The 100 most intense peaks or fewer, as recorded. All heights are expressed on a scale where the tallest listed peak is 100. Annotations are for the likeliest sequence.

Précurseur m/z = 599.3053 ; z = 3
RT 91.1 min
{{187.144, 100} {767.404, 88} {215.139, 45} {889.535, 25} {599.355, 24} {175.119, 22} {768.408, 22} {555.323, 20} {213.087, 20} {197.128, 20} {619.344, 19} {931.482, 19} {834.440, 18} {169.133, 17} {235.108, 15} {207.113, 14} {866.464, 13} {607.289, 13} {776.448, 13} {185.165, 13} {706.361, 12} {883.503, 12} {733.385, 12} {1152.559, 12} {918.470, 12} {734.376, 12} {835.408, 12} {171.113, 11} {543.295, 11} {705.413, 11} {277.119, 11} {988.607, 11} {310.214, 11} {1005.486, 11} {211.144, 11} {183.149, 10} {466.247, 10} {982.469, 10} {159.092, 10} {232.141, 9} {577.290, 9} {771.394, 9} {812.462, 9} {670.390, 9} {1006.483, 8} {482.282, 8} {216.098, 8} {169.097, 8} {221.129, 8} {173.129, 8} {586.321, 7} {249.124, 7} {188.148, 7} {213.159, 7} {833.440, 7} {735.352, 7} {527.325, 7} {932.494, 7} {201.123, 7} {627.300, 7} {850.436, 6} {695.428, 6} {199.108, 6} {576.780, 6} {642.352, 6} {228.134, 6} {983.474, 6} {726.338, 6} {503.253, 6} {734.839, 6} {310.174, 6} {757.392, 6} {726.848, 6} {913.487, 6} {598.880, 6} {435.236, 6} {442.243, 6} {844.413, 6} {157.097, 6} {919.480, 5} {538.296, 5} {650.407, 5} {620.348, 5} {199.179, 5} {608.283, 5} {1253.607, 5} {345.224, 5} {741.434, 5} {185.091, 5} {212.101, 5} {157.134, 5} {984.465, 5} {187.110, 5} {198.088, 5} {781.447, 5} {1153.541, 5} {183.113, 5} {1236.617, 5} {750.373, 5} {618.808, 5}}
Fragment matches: y1 175.119, a2 187.144, a2 M+1 188.148, b2-18 197.128, b2 215.139, y2 232.141, y5^2 310.174, b3-18 310.214, y3 345.224, y4 482.282, y9^2 503.253, y10^2 576.780, y5 619.344, y5 M+1 620.348, y11^2 627.300, b13^2 726.338, y6 734.376, y13^2 734.839, y7 833.440, y9 1005.486, y9 M+1 1006.483, y10 1152.559, y11 1253.607
Suggested sequence: TLINTTFGDVDHHLGR, probability 99%
Molecular formula: C78H122N24O25 | Calculated monoisotopic mass: 1794.9013 Da | Cleavages seen: 12 of 15 | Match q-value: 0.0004 | Precursor neutral mass: 1794.894 Da | Peptide ends: one end was not made by the enzyme | Residues whose order the peaks leave open: T1-L2, N4-T5, G8-D9

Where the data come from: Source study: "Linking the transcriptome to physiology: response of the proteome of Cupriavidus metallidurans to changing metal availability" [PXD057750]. The sample derives from Cupriavidus metallidurans CH34. Protease for the digest: trypsin. The measurements used Orbitrap Exploris 480 as the mass spectrometer and HCD for fragmentation.